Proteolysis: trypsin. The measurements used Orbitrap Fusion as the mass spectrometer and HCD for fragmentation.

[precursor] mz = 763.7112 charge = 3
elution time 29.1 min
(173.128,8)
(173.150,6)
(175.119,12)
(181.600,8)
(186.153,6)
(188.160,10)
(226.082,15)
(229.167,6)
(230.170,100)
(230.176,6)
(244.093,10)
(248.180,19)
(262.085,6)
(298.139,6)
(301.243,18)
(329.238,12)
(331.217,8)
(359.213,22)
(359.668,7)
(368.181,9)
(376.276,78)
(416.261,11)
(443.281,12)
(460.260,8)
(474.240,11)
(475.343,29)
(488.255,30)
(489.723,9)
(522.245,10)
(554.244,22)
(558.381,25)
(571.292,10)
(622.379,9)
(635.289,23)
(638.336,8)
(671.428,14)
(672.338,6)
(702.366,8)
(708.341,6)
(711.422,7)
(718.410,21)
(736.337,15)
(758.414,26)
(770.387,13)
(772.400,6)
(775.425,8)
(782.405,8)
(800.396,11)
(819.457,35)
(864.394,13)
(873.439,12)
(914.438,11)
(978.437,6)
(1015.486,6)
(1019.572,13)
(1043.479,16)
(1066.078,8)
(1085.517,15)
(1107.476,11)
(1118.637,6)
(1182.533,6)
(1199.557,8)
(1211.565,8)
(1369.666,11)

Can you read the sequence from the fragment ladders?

The precursor at m/z 763.7112 with charge 3+ has a neutral mass of 2288.112 Da.

The y series goes from the C-terminus, and its starting value is water plus a proton (19.018):
y1 376.276: +357.258 = K(+229.16)
y2 475.343: +99.067 = V
y3 622.379: +147.036 = M(+15.99)
y4 782.405: +160.026 = C(+57.02)
Step from the final y ion to the whole peptide (MH+): 1506.71 = an unassigned stretch

From a start of one proton (1.007), the b ions read from the N-terminal end:
b1 359.213: +358.206 = E with the terminal +229.16
b2 488.255: +129.042 = E
b3 635.289: +147.034 = M(+15.99)
b4 736.337: +101.048 = T
b5 864.394: +128.057 = Q
b6 978.437: +114.043 = N
b7 1107.476: +129.039 = E

Between the cleavages of b 1107.476 and y 782.405, by the precursor mass: 400.25 = an unassigned stretch

From these steps alone: [+229.1629]-EEM[+15.9949]TQNE(400.25 Da)C[+57.0215]M[+15.9949]VK[+229.1629].

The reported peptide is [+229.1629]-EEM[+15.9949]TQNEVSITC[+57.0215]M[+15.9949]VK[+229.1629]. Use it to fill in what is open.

VSIT accounts for the 400.25 gap (calc. 400.232).
Its calculated mass is 2288.110 Da, and the precursor gives 2288.112.

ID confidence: 99%
Fragment annotation: 230.170 tag ion, 331.217 a1, 359.213 b1, 376.276 y1, 460.260 a2, 475.343 y2, 488.255 b2, 558.381 y3-CH4SO, 571.292 b3-CH4SO, 622.379 y3, 635.289 b3, 672.338 b4-CH4SO, 708.341 a4, 718.410 y4-CH4SO, 736.337 b4, 782.405 y4, 800.396 b5-CH4SO, 819.457 y5-CH4SO, 864.394 b5, 914.438 b6-CH4SO, 978.437 b6, 1019.572 y7-CH4SO, 1043.479 b7-CH4SO, 1107.476 b7, 1118.637 y8-CH4SO